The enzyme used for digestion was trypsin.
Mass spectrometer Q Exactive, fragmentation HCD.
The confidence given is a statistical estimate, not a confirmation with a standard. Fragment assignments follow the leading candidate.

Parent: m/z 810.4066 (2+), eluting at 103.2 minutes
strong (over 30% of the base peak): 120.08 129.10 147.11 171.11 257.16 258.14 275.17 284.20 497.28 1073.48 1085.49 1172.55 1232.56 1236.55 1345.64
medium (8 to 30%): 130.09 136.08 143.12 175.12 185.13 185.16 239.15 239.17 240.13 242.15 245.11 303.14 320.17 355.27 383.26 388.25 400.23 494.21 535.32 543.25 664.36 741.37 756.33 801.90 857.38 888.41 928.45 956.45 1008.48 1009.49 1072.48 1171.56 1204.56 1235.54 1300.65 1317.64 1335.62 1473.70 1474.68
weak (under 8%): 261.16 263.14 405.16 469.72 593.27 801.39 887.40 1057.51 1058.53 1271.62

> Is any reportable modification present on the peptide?
No modifications to list.

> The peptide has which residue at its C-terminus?
K (lysine).

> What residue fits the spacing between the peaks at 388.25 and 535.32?
The observed gap, 147.07, agrees with the residue mass of phenylalanine (F), 147.07.

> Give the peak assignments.
y1 +K 147.11; y2 +Q 275.17; y3 +L 388.25; y4 +F 535.32; y5 +E 664.36; y11 1300.65; b2 +YR 320.17; b5 +GSE 593.27; b6 +Y 756.33; b7 +T 857.38; b8 +V 956.45; b9 +E 1085.49; b9^2 543.25; b10 +F 1232.56; b11 +L 1345.64; b12 +Q 1473.70; y1-18 129.10; y1-17 130.09; y2-18 257.16; y2-17 258.14; b2-17 303.14; b8-18^2 469.72; a8 928.45; a10 1204.56; a11 1317.64; prec-18^2 801.39; prec-17^2 801.90; int(LQ) 242.15; int(FL) 261.16; immonium F 120.08; immonium Y 136.08

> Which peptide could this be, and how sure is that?
YRGSEYTVEFLQK
Match probability: 0.99
Probably co-isolated: VALVYGQM(+15.99)NEPPGAR [z=2] - b2 171.11; y1 175.12; b3 284.20; b4 383.26; y4 400.23; y5 497.28; y8 887.40; y10 1072.48; y11 1235.54